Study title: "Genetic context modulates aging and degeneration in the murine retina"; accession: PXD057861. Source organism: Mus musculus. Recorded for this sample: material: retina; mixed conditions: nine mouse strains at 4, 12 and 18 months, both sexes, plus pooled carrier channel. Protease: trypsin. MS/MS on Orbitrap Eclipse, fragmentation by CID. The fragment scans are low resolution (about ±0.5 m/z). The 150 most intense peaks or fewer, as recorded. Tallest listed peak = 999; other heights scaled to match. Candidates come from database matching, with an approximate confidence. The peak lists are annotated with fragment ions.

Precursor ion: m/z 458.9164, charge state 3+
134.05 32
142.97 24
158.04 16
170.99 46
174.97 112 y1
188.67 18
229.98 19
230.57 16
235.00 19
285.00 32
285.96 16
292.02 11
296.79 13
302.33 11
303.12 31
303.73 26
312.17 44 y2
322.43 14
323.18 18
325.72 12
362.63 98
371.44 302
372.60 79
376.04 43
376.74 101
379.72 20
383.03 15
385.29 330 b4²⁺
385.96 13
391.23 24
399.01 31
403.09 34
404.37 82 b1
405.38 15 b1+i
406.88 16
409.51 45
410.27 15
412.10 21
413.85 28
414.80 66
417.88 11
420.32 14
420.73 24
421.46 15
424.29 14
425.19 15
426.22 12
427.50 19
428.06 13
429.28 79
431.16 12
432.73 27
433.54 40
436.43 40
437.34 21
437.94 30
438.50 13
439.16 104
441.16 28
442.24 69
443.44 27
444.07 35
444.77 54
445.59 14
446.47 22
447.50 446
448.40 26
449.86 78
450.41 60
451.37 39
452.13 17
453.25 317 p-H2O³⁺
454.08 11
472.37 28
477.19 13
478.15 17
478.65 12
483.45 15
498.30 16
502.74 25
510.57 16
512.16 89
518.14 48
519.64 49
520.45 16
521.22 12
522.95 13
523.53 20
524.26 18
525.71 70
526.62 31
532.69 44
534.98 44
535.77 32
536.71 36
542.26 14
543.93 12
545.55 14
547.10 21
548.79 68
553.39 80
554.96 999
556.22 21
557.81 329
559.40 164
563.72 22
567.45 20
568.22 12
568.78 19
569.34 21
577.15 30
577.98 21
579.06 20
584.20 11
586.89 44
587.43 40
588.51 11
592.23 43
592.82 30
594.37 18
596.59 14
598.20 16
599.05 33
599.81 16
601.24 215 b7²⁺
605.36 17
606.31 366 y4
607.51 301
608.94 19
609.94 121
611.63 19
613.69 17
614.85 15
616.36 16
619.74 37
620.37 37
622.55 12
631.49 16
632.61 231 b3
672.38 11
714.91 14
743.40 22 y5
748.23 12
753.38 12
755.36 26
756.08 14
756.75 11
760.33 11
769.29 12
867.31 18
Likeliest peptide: (tmtpro)-VNNHFFHR 0.99
PTMs: a TMTpro tag on the N-terminus; Calculated monoisotopic mass: 1373.7277 Da; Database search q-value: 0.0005; Organism: Mus musculus; Measured neutral mass: 1373.727 Da; Order taken from the database: none